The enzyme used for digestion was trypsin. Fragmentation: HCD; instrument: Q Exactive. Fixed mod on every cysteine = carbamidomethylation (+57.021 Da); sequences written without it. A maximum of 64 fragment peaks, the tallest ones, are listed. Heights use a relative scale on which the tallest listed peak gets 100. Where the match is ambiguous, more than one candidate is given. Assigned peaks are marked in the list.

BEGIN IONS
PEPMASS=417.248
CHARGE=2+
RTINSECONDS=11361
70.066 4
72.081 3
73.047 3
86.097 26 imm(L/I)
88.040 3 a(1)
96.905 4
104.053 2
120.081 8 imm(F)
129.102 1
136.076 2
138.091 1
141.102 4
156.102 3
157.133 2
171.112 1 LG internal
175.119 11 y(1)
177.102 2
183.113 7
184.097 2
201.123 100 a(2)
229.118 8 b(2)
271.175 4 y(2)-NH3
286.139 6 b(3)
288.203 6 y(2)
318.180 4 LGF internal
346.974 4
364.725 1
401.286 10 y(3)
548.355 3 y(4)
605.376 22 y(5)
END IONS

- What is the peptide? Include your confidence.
  DLGFILR, confident

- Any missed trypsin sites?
  The peptide contains none.

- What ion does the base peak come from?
  mz=201.123; ion=a(2); description=the first 2 residues (DL), charge 1+, minus CO